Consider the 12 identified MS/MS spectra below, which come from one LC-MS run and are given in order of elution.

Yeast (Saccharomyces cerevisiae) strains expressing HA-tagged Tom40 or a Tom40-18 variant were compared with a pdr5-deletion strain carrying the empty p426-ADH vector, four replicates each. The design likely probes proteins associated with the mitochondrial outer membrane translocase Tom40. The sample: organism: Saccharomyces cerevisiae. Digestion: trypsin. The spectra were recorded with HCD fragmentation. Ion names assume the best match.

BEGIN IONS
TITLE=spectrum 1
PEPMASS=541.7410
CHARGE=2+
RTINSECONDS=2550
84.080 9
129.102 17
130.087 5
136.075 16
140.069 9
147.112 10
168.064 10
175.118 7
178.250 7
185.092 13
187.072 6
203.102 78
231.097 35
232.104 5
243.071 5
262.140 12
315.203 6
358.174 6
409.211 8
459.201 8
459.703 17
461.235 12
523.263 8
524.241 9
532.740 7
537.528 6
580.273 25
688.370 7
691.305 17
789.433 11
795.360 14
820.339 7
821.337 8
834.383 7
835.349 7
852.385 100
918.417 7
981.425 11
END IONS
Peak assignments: 147.112 is y1 +K; 262.140 is y2 +D; 409.211 is y3 +F; 580.273 is y5 +GN; 795.360 is y7 +SQ; 852.385 is y8 +G; 981.425 is y9 +E; 231.097 is b2 +TE; 821.337 is b8; 129.102 is y1-H2O; 130.087 is y1-NH3; 691.305 is y6-NH3; 834.383 is y8-H2O; 835.349 is y8-NH3; 203.102 is a2; 532.740 is p-H2O++; 187.072 is int(EG); 84.080 is Imm-K-NH3
Assignment: TEGSQGNFDK
Confidence in the match: 0.99

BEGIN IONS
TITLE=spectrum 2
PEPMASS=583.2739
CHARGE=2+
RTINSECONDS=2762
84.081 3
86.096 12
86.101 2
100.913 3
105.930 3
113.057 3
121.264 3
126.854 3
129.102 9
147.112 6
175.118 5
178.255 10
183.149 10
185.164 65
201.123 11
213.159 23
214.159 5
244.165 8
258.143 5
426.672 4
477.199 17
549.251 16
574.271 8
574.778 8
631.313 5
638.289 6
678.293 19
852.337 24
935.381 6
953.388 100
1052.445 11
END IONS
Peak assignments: 147.112 is y1 +K; 549.251 is y5; 678.293 is y6 +E; 852.337 is y7 +C[+71.0371]; 426.672 is y7++; 953.388 is y8 +T; 477.199 is y8++; 1052.445 is y9 +V; 213.159 is b2 +LV; 129.102 is y1-H2O; 258.143 is y2-H2O; 935.381 is y8-H2O; 185.164 is a2; 574.271 is p-H2O++; 201.123 is int(VT); 84.081 is Imm-K-NH3; 86.096 is Imm-L/I; 574.778 is p-H2O++ 13C
Assignment: LVTC[+71.0371]EGSEEK
Confidence in the match: 0.90

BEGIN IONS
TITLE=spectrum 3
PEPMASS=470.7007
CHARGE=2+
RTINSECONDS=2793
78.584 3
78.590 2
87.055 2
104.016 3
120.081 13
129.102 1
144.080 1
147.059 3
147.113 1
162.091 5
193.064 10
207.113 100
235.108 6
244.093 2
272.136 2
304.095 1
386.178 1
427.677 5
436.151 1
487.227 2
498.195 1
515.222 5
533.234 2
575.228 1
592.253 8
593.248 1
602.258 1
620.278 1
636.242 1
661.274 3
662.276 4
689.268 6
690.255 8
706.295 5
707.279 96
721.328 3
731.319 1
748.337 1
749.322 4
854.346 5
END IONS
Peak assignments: 193.064 is y1 +C[+71.0371]; 436.151 is y3 +NE; 592.253 is y4 +R; 706.295 is y5 +N; 235.108 is b2 +SF; 748.337 is b6; 304.095 is y2-H2O; 575.228 is y4-NH3; 689.268 is y5-NH3; 207.113 is a2; 244.093 is int(NE); 87.055 is Imm-N; 120.081 is Imm-F
Assignment: SFNRNEC[+71.0371]
Confidence in the match: 0.90

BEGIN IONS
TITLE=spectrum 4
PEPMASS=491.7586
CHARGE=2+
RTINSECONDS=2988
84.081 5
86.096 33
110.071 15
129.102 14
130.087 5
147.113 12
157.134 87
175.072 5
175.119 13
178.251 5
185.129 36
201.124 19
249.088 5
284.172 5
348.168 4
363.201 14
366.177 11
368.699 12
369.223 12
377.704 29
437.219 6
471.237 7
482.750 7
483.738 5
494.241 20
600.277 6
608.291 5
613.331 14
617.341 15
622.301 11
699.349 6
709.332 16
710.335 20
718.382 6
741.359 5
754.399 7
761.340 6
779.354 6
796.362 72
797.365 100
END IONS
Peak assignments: 147.113 is y1 +K; 284.172 is y2 +H; 617.341 is y5 +AYV; 754.399 is y6 +H; 377.704 is y6++; 366.177 is b3 +DIH; 437.219 is b4 +A; 600.277 is b5 +Y; 699.349 is b6 +V; 129.102 is y1-H2O; 130.087 is y1-NH3; 348.168 is b3-H2O; 201.124 is a2; 482.750 is p-H2O++; 471.237 is int(HAYV); 84.081 is Imm-K-NH3; 86.096 is Imm-L/I; 110.071 is Imm-H
Assignment: DIHAYVHK
Confidence in the match: 0.99

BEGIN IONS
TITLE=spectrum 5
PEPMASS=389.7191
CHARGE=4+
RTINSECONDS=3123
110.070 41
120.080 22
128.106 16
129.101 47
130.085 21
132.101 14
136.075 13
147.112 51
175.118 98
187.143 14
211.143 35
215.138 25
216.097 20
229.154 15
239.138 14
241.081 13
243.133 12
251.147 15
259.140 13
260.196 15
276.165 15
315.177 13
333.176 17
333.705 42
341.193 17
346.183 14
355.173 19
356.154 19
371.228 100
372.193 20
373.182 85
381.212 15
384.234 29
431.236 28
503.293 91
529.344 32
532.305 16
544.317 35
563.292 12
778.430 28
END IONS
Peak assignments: 175.118 is y1 +R; 431.236 is y3 +QQ; 544.317 is y4 +L; 341.193 is y5++ +H; 333.176 is b6++; 778.430 is b7 +L; 110.070 is Imm-H
Assignment: RISHGNLPHLQQR
Confidence in the match: 0.99

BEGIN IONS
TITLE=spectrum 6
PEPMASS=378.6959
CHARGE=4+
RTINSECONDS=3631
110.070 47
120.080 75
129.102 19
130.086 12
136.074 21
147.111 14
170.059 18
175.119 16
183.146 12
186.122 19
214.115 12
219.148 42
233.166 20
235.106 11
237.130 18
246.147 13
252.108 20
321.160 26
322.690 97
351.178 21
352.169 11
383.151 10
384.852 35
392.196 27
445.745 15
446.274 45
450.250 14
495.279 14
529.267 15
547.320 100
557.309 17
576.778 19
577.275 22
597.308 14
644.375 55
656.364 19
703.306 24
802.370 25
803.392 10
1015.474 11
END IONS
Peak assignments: 147.111 is y1 +K; 321.160 is y2 +C[+71.0371]; 392.196 is y3 +A; 703.306 is y5 +C[+71.0371]H; 235.106 is y5+++; 802.370 is y6 +V; 1015.474 is y8 +NV; 576.778 is y9++ +H; 384.852 is y9+++; 129.102 is y1-H2O; 130.086 is y1-NH3; 233.166 is a2; 351.178 is int(VHN); 383.151 is int(C[+71.0371]HA); 450.250 is int(VHNV); 110.070 is Imm-H; 120.080 is Imm-F; 577.275 is y9++ 13C
Assignment: LFVHNVVC[+71.0371]HAC[+71.0371]K
Confidence in the match: 0.90

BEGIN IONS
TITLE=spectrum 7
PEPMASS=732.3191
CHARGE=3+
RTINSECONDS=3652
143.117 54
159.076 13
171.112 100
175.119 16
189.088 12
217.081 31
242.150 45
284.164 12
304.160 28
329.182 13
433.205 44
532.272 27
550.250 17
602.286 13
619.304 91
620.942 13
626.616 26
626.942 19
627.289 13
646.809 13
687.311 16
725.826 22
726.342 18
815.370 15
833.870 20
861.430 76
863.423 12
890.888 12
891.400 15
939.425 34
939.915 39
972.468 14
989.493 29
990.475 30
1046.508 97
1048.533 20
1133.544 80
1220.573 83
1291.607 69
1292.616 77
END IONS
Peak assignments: 175.119 is y1 +R; 550.250 is y4 +C[+71.0371]NS; 687.311 is y5 +H; 815.370 is y6 +Q; 725.826 is y12++; 833.870 is y14++ +SE; 890.888 is y15++ +N; 939.425 is y16++ +P; 626.616 is y16+++; 217.081 is b2 +SE; 189.088 is a2
Assignment: SETPNSEFSSNSLQHC[+71.0371]NSR
Confidence in the match: 0.90

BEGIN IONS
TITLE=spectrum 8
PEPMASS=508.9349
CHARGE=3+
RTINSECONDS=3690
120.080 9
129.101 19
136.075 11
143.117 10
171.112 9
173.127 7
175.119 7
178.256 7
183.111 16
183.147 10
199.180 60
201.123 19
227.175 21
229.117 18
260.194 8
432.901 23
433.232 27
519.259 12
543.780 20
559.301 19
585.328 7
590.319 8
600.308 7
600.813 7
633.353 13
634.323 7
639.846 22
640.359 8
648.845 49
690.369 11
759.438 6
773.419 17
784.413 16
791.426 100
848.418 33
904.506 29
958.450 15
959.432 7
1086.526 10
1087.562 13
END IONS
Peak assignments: 260.194 is y2 +LK; 585.328 is y5 +STH; 958.450 is y8 +EED; 1086.526 is y9 +K; 543.780 is y9++; 600.308 is y10++ +L; 648.845 is y11++ +P; 229.117 is b2 +LD; 129.101 is y1-H2O; 639.846 is y11-H2O++; 201.123 is a2; 600.813 is y10++ 13C
Assignment: LDPLKEEDSTHLK
Confidence in the match: 0.99

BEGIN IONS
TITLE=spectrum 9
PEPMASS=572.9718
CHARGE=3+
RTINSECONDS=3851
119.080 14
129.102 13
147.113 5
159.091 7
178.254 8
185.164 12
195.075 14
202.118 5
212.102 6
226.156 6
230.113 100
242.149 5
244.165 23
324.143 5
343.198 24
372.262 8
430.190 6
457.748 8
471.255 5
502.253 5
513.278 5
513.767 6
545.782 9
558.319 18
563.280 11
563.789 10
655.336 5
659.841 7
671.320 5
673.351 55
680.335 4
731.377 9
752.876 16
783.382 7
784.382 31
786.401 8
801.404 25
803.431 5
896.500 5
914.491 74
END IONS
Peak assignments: 147.113 is y1 +K; 731.377 is y6; 659.841 is y11++; 752.876 is y12++ +W; 502.253 is y12+++; 801.404 is b6; 129.102 is y1-H2O; 784.382 is b6-NH3; 655.336 is b11-NH3++; 185.164 is a2; 159.091 is Imm-W
Assignment: LVWHQHGKPQDMLK
Confidence in the match: 0.90

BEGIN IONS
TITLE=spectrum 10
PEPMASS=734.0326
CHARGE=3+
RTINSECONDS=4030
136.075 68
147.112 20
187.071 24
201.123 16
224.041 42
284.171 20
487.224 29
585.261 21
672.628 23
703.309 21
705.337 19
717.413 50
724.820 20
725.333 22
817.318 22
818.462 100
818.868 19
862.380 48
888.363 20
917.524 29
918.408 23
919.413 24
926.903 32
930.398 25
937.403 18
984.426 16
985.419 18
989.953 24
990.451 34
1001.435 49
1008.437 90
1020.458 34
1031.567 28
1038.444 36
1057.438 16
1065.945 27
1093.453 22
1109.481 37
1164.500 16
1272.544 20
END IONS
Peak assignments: 147.112 is y1 +K; 717.413 is y7; 818.462 is y8 +T; 917.524 is y9 +V; 1031.567 is y10 +N; 201.123 is b2 +IS; 984.426 is b9; 585.261 is b11++ +NA
Assignment: ISESTHNTNNANVTSADALIK
Confidence in the match: 0.90

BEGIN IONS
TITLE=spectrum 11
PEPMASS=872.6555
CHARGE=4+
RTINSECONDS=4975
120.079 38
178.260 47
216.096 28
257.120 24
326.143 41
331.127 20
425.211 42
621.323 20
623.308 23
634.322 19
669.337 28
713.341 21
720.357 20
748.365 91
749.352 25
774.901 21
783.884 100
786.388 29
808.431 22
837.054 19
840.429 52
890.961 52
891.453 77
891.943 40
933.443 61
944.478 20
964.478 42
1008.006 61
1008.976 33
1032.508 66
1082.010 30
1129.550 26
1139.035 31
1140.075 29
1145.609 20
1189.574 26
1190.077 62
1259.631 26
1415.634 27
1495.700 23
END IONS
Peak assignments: 621.323 is y6; 944.478 is y9 +HSV; 1129.550 is y11 +NA; 669.337 is y13++ +AH; 1495.700 is y15 +GT; 748.365 is y15++; 783.884 is y16++ +A; 840.429 is y17++ +I; 890.961 is y18++ +T; 964.478 is y19++ +F; 1008.006 is y20++ +S; 1139.035 is y22++ +DF; 1189.574 is y23++ +T; 1415.634 is y27++; 257.120 is b3 +AAN; 326.143 is b4-H2O; 425.211 is b5-H2O; 216.096 is int(SQ); 331.127 is int(SQD); 120.079 is Imm-F; 1190.077 is y23++ 13C
Assignment: AANSVSQDSSYTDFSFTIAGTAHNAHSVTQSASK
Confidence in the match: 0.90

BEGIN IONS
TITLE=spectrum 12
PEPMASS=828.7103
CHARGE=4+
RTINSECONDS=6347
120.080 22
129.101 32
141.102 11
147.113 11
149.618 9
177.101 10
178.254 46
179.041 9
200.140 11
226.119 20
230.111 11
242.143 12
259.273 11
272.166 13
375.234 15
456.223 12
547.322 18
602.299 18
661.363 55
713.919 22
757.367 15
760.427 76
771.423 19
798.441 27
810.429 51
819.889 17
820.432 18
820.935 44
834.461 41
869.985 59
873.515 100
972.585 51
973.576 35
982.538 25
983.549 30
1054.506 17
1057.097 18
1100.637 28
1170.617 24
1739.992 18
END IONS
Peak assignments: 375.234 is y3 +LSR; 547.322 is y5 +AT; 661.363 is y6 +N; 760.427 is y7 +V; 873.515 is y8 +L; 972.585 is y9 +V; 1100.637 is y10 +Q; 834.461 is b14++; 869.985 is b15++ +A; 982.538 is b18++ +PAG; 1170.617 is b21++ +FTQ; 226.119 is int(PAG); 230.111 is int(TQ); 120.080 is Imm-F
Assignment: ILKPYLSLHEMTIQAPAGFTQVLVNATLSR
Confidence in the match: 0.90